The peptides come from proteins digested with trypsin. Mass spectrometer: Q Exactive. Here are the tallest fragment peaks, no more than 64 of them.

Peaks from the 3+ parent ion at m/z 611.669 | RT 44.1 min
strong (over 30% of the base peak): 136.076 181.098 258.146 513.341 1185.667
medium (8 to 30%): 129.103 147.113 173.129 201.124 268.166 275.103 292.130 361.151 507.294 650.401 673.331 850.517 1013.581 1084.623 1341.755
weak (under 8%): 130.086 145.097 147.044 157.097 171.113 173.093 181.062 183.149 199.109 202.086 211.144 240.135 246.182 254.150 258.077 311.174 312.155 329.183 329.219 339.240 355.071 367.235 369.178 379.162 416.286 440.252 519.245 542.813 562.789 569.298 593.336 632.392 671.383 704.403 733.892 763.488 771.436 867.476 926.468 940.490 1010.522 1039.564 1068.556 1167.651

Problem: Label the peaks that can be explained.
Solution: y1 +K (147.113), y2 +V (246.182), y4 +GL (416.286), y5 +P (513.341), y6 +H (650.401), y7 +L (763.488), y8 +S (850.517), y9 +Y (1013.581), y9++ (507.294), y10 +A (1084.623), y10++ (542.813), y11 +T (1185.667), y11++ (593.336), y13 +GV (1341.755), y13++ (671.383), y15++ +SL (771.436), b2 +YQ (292.130), b3 +S (379.162), y1-H2O (129.103), y1-NH3 (130.086), y11-H2O (1167.651), b2-NH3 (275.103), b3-H2O (361.151), int(TA-CO) (145.097), int(GV) (157.097), int(LG) (171.113), int(TA) (173.093), int(SL-CO) (173.129), int(SL) (201.124), int(SLG-H2O) (240.135), int(SLG) (258.146), int(PGL) (268.166), int(QSL-H2O) (311.174), int(QSL) (329.183), int(PGLV) (367.235), imm. Y (136.076)

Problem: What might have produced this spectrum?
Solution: YQSLGVTAYSLHPGLVK
Est. probability: 99%
Next best: -